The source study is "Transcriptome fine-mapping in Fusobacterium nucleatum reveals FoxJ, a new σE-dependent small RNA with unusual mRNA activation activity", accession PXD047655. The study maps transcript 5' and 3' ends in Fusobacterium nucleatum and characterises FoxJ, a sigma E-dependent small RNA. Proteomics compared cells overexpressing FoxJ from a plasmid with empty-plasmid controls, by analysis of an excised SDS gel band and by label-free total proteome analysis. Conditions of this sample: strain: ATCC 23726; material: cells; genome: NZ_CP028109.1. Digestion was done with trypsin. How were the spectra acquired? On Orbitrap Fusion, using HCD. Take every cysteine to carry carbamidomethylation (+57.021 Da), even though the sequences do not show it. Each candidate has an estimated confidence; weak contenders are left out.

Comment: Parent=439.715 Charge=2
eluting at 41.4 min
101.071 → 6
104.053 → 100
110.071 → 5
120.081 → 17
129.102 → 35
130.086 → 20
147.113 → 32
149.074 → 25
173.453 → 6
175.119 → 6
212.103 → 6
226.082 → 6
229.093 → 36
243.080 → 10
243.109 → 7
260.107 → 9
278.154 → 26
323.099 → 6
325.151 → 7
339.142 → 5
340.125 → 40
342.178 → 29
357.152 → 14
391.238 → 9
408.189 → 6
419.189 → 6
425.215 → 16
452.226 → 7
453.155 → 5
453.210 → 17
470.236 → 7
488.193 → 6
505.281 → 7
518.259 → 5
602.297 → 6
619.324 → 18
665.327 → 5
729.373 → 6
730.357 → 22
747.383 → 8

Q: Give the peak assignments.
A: {"147.113": "y1 +K", "278.154": "y2 +M", "391.238": "y3 +L", "505.281": "y4 +N", "619.324": "y5 +N", "747.383": "y6 +Q", "260.107": "b2 +MQ", "488.193": "b4 +NN", "129.102": "y1-H2O", "130.086": "y1-NH3", "602.297": "y5-NH3", "730.357": "y6-NH3", "243.080": "b2-NH3", "229.093": "NN internal", "243.109": "QN internal", "342.178": "NNL internal", "357.152": "QNN internal", "470.236": "QNNL internal", "101.071": "imm(Q)", "104.053": "imm(M)"}

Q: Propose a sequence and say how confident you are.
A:
* MQNNLMK - secure, 99%

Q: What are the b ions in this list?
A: b2 and b4.

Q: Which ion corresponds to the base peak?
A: The ion observed at m/z 104.053 is imm(M). It represents the immonium ion of methionine.

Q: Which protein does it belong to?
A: Polysaccharide chain length determinant N-terminal domain-containing protein (HMPREF0397_1961, D5RFH6), residues 1 to 7.